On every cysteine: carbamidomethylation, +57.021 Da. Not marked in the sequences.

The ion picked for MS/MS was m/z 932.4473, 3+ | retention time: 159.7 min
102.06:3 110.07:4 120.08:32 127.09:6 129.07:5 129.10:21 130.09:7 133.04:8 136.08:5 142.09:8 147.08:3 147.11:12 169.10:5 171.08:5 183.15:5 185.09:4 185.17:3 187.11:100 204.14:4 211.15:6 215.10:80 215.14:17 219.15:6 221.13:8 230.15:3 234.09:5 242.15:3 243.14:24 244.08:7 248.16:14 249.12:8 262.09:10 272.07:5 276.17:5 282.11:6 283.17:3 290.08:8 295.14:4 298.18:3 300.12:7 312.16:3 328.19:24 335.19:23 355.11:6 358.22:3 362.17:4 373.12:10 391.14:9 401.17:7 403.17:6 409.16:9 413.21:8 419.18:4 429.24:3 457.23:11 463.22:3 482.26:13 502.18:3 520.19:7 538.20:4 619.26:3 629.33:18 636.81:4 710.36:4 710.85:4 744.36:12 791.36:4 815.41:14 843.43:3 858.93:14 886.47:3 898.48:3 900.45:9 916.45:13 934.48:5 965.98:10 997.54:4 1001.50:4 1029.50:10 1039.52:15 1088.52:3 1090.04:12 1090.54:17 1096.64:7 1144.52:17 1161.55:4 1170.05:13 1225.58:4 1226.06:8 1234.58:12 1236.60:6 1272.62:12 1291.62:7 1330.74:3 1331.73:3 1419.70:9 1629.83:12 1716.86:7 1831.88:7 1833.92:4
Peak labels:
| m/z | ion |
|---|---|
| 187.11 | a2 |
| 215.10 | b2 |
| 120.08 | imm(F) |
| 328.19 | b3 |
| 243.14 | int. IE |
| 335.19 | y3 |
| 129.10 | y1-H2O |
| 629.33 | y5 |
| 1144.52 | y10 |
| 1090.54 | y19 2+ isotope |
| 1039.52 | y18 2+ |
| 858.93 | y15 2+ |
| 815.41 | y14 2+ |
| 248.16 | y2 |
| 1170.05 | y20 2+ |
| 482.26 | y4 |
| 916.45 | y16 2+ |
| 147.11 | y1 |
| 1629.83 | y14 |
| 1272.62 | y11 |
| 1234.58 | y21 2+ |
| 744.36 | y6 |
| 1090.04 | y19 2+ |
| 457.23 | b4 |
| 965.98 | y17 2+ |
| 262.09 | int. CT |
| 1029.50 | y9 |
| 900.45 | y8 |
| 1419.70 | y12 |
| 409.16 | int. CTF |
| 221.13 | int. TF-CO |
| 133.04 | imm(C(cam)) |
| 249.12 | int. TF |
| 1226.06 | y21-NH3 2+ |
| 413.21 | int. DSPL |
| 290.08 | int. EC |
| 1716.86 | y15 |
| 300.12 | int. DSP |
| 401.17 | int. DEGV |
| 130.09 | y1-NH3 |
| 244.08 | int. CT-H2O |
| 1831.88 | y16 |
| 282.11 | int. DSP-H2O |
| 211.15 | int. PL |
| 403.17 | int. IEC |
| 276.17 | int. FK |
| 183.15 | int. PL-CO |
| 272.07 | int. EC-H2O |
| 234.09 | int. CT-CO |
| 185.09 | int. SP |
| 538.20 | int. ECTF |
| 1161.55 | y20-NH3 2+ |
| 362.17 | int. FVD |
| 1225.58 | y21-H2O 2+ |
| 636.81 | y11 2+ |
| 102.06 | imm(E) |
| 429.24 | a4 |
| 298.18 | int. SPL |
| 463.22 | int. TFVD |
| 230.15 | y2-H2O |
| 358.22 | int. PLF |
| 843.43 | y7 |
Call: DVIECTFVDSPLFKDEGVDFFSTK [confident]
Explained intensity: 80% | Backbone bonds with an ion: 21 of 23 | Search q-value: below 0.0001 | Protein: Malate dehydrogenase (MDH1-1, Q5AMP4) | Position in protein: 262-285 | Observed mass: 2794.320 Da | Residues whose order the peaks leave open: D1-V2, P11-L12

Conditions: Taxon: Candida albicans. Experimental condition: material: isolated mitochondria; extract: FASP trypsin digest. Digestion enzyme: trypsin. Instrument = LTQ Orbitrap Elite; fragmentation = HCD.